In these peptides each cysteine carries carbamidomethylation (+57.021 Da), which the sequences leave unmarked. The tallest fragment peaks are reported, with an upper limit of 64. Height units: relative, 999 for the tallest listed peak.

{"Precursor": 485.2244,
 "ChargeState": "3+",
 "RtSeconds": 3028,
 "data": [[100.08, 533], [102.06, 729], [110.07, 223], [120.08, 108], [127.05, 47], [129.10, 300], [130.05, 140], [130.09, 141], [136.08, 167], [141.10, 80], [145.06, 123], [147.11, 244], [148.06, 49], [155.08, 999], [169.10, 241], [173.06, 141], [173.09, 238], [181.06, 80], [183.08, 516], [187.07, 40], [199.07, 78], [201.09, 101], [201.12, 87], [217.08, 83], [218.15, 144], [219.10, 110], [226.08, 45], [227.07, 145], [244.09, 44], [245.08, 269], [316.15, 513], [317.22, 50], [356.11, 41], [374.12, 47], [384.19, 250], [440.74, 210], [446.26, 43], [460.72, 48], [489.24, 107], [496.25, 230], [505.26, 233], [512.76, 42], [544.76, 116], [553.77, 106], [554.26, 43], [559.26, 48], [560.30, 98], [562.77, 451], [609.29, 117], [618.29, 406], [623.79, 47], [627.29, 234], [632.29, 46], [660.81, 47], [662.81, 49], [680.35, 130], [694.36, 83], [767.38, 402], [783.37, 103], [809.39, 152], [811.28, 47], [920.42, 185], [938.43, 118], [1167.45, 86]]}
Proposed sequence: EAEDELSARHPAE
Reliability: near certain
Modifications: none | Calculated mass: 1452.6481 Da | Error: +2.2 ppm | Matched intensity: 57% | From protein: Lon protease homolog, mitochondrial (LONP1, P36776) | Location: 245-257 | Protein's organism: Homo sapiens | Order not shown by the fragments: A8-H10
Ion assignments: 102.06 is a1+; 110.07 is imm H; 130.05 is y1-H2O+; 141.10 is PA-CO internal; 148.06 is y1+; 169.10 is PA internal; 173.09 is a2+; 183.08 is b2-H2O+; 201.09 is b2+; 201.12 is LS internal; 217.08 is ED-CO internal; 219.10 is y2+; 227.07 is ED-H2O internal; 245.08 is ED internal; 316.15 is y3+; 356.11 is EDE-H2O internal; 374.12 is EDE internal; 384.19 is y7++; 440.74 is y8++; 496.25 is y9-H2O++; 505.26 is y9++; 553.77 is y10-H2O++; 554.26 is y10-NH3++; 562.77 is y10++; 618.29 is b11++; 627.29 is y11++; 662.81 is y12++; 680.35 is y6+; 767.38 is y7+

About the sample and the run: The material is from Homo sapiens. Recorded for this sample: method: Q Exactive, LC-MS/MS. Spectra were acquired by HCD fragmentation.